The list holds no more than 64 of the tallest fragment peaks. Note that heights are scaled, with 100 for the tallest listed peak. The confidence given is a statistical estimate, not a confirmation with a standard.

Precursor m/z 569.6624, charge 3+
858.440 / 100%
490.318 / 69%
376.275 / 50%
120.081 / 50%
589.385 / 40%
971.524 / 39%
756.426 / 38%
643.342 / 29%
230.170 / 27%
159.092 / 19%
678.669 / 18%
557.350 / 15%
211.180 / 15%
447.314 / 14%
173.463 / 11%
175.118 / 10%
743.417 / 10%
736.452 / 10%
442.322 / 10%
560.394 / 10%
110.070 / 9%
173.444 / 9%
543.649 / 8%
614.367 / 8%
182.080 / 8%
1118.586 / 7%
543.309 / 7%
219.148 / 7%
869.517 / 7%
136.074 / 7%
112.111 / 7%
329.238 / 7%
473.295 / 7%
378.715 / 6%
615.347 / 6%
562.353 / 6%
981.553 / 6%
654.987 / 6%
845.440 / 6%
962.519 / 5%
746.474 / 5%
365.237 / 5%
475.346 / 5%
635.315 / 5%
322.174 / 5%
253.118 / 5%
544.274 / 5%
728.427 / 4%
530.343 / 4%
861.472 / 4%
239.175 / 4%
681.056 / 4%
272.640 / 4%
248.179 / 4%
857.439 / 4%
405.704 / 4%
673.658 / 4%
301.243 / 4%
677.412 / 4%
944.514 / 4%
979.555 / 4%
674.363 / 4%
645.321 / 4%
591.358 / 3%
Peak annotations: 376.275 = y1 +K(+229.16), 490.318 = y2 +N, 589.385 = y3 +V, 736.452 = y4 +F, 329.238 = b1 +(+229.16)-V, 442.322 = b2 +I, 557.350 = b3 +D, 614.367 = b4 +G, 743.417 = b5 +E, 858.440 = b6 +D, 971.524 = b7 +L, 1118.586 = b8 +F, 473.295 = y2-17, 301.243 = a1, 120.081 = immonium F, 230.170 = tag ion
Leading candidate: (+229.16)-VIDGEDLFVNK(+229.16)
Estimated confidence: confident
Modified residues: a TMT 6/10/11-plex tag on the N-terminus and a TMT 6/10/11-plex tag on K11; Molecular formula: C72[13C]8H129N15[15N]2O23; Calculated mass: 1705.9656 Da; Error: -0.2 ppm; Backbone bonds with an ion: 10 of 10; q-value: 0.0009; Observed mass: 1705.965 Da; Order taken from the database: none

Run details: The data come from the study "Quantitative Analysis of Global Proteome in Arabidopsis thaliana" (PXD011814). Material from Arabidopsis thaliana was analysed. Recorded for this sample: material: seedling. The proteins underwent trypsin digestion. Precursors were fragmented using HCD; instrument: Q Exactive.